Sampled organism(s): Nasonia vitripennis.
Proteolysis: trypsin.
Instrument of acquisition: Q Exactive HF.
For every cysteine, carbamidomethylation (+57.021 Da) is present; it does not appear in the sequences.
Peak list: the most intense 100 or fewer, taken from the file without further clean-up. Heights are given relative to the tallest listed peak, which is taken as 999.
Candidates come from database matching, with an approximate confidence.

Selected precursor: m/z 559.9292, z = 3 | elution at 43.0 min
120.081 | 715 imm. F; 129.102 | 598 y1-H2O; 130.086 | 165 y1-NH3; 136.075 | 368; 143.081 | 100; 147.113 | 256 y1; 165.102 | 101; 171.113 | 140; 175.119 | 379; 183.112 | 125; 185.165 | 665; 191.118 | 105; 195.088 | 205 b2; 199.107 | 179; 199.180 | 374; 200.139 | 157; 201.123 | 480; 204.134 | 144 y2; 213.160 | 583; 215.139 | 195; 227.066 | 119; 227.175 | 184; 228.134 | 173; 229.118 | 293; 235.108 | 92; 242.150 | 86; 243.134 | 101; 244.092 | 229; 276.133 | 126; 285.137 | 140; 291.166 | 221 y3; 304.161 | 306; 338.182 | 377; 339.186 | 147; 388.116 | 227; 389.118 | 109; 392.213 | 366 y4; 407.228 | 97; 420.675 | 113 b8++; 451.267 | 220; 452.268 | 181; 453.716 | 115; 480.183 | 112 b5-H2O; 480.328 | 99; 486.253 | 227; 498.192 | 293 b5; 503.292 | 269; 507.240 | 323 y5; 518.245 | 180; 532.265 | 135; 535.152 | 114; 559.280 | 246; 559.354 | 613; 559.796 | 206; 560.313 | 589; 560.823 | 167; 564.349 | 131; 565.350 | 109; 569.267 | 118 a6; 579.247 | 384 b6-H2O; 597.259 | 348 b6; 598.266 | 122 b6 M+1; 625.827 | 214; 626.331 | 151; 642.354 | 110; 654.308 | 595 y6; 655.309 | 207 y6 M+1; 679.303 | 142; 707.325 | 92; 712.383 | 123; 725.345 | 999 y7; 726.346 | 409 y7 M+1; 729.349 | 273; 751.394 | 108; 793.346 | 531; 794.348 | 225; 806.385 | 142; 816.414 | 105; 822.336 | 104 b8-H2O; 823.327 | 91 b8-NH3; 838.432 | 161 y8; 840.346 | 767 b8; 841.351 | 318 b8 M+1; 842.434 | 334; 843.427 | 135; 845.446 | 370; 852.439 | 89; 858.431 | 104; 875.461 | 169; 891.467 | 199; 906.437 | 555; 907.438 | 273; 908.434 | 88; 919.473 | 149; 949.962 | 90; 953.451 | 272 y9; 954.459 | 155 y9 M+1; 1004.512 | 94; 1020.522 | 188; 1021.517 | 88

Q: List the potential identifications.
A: GHTDSVQDIAFDTSGK (prob. 99%)

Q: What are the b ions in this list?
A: b2, b5, b6 and b8.

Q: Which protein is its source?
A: Lissencephaly-1 homolog (100113798, A0A7M7QWW2), residues 148 to 163.

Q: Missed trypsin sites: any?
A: The peptide contains none.